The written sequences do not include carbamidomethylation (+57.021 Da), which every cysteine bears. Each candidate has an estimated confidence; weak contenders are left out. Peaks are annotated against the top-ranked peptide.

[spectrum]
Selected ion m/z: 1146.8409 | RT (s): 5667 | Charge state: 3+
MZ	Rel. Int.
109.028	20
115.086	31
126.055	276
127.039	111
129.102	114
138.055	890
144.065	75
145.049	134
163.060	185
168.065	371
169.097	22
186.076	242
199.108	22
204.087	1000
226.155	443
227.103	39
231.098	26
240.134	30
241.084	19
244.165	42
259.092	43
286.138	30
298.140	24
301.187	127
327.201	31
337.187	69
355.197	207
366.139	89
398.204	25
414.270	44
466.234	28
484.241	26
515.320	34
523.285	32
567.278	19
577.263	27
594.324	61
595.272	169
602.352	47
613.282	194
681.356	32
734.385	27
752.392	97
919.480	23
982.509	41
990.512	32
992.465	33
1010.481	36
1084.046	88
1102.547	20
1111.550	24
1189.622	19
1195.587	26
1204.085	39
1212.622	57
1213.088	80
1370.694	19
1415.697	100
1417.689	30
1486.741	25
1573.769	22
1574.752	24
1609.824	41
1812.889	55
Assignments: y2 at 244.165, y3 at 301.187, y4 at 414.270, y5 at 515.320, y6 at 602.352, y12 at 1212.622, y14 at 1370.694, y17 at 1609.824, y20 2+ at 982.509, b2 at 259.092, b4 at 484.241, b5 at 613.282, b10 at 1010.481, y1-H2O at 129.102, y2-H2O at 226.155, y12-NH3 at 1195.587, b2-H2O at 241.084, b4-H2O at 466.234, b5-H2O at 595.272, b5-H2O 2+ at 298.140, b10-H2O at 992.465, a2 at 231.098, HexNAc fragment at 138.055, HexNAc fragment at 144.065, HexNAc-2H2O at 168.065, HexNAc-H2O at 186.076, HexNAc at 204.087, HexHexNAc at 366.139, Y0 2+ at 1111.550, Y1 2+ at 1213.088, internal PA at 169.097, internal EP-CO at 199.108, internal EP at 227.103, internal PAA at 240.134, internal EPK-H2O at 337.187, internal EPK at 355.197, internal PAASA at 398.204, internal PKEPA at 523.285, internal PKEPAA at 594.324
Top candidate: EEPKEPAASAPEAQAN[Glycan:HexNAc2Hex5]STLGPK, 0.90
Elemental formula: C140H228N28O71 | Theoretical neutral mass: 3437.5091 Da | Error: -2.4 ppm | Backbone bonds with an ion: 10 of 21 | Organism: Mus musculus

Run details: The sample was taken from Mus musculus. Proteolysis: trypsin. Instrument: LTQ Orbitrap Velos.